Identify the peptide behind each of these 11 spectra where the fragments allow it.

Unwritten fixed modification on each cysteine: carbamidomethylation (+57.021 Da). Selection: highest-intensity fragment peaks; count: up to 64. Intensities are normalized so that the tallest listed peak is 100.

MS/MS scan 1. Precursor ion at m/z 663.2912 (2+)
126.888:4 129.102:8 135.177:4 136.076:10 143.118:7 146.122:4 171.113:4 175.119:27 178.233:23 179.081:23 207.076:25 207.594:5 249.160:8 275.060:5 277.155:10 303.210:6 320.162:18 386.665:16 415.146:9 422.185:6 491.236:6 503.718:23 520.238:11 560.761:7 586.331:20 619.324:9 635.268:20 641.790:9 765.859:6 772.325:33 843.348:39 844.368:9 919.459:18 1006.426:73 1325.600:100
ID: no confident match
Precursor neutral mass: 1324.568 Da

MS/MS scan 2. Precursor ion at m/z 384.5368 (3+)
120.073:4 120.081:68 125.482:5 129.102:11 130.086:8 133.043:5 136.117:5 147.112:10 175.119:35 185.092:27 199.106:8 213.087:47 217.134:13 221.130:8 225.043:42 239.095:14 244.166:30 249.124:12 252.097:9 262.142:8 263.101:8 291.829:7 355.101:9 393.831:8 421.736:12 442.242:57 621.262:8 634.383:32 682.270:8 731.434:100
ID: not identified
Precursor neutral mass: 1150.589 Da

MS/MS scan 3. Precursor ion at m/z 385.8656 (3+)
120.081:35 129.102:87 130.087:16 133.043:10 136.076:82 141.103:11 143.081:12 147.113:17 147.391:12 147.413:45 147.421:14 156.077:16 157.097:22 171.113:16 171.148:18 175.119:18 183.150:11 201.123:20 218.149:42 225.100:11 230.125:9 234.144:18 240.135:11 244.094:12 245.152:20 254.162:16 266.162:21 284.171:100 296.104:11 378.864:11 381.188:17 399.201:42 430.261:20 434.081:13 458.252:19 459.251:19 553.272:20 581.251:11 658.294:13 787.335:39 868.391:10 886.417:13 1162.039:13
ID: no reliable match
Precursor neutral mass: 1154.575 Da

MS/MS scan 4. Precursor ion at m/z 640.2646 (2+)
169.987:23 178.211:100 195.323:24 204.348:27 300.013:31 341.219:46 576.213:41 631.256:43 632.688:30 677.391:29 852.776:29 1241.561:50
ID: no confident match
Precursor neutral mass: 1278.515 Da

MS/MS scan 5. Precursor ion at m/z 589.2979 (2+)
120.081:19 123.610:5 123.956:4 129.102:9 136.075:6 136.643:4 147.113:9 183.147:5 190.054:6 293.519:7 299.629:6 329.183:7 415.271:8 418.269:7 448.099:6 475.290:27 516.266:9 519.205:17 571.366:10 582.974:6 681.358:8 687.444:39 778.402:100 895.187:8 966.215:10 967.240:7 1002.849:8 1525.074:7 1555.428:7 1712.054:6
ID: no confident match
Precursor neutral mass: 1176.581 Da

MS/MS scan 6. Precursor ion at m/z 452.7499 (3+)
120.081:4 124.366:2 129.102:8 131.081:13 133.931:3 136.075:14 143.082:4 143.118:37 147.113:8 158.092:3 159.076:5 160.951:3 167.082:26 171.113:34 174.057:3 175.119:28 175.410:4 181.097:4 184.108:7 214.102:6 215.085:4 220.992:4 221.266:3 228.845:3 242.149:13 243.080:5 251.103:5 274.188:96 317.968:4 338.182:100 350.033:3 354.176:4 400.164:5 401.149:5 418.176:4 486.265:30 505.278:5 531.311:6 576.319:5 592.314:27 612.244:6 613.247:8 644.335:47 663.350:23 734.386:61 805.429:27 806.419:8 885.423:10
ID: no reliable match
Precursor neutral mass: 1355.228 Da

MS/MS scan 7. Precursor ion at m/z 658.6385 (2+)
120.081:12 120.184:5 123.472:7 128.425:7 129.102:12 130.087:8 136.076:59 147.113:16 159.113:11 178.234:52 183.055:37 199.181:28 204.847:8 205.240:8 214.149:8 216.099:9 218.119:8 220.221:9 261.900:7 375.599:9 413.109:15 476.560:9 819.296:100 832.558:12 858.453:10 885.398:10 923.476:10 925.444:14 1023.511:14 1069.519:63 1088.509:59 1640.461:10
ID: unidentified
Precursor neutral mass: 1315.262 Da

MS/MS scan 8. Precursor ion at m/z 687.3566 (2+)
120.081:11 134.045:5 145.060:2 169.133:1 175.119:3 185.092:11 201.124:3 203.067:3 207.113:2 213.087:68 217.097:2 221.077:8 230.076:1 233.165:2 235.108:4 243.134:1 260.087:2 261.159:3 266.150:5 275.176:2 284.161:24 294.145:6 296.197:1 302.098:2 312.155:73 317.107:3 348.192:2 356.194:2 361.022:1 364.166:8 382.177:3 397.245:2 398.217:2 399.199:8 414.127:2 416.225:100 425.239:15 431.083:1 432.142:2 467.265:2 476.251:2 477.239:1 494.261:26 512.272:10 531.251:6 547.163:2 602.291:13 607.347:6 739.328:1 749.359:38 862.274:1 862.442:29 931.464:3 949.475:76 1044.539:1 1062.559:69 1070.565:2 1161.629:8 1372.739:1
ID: no reliable match
Precursor neutral mass: 1372.699 Da

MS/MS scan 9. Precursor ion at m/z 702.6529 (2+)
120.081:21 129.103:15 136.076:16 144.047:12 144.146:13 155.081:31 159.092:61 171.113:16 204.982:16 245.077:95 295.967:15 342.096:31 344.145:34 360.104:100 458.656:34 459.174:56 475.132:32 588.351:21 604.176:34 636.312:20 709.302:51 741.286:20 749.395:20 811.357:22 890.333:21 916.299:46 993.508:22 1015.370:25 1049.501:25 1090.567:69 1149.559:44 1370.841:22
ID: no reliable match
Precursor neutral mass: 1403.291 Da

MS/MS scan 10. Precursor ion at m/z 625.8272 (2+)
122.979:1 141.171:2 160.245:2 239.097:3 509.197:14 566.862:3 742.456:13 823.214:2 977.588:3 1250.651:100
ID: not identified
Precursor neutral mass: 1249.640 Da

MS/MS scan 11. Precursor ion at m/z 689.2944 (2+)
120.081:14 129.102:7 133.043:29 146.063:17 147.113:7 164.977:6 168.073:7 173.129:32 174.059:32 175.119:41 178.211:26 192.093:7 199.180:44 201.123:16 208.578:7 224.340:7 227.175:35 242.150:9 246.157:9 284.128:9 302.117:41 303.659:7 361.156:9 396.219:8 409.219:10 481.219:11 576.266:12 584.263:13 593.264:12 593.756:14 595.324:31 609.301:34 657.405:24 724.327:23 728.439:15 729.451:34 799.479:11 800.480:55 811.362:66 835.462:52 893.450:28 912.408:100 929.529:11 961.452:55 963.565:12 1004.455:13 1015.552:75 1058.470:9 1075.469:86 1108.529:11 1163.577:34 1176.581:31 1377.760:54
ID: no confident match
Precursor neutral mass: 1376.574 Da

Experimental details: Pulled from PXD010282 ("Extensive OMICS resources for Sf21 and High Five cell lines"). Species in the dataset: Spodoptera frugiperda and Trichoplusia ni. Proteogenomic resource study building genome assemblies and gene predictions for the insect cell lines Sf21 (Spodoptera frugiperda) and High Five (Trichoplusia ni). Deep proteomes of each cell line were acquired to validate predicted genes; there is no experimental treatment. The enzyme used for digestion was trypsin. Charge deconvolution was applied to those fragments whose charge was readable.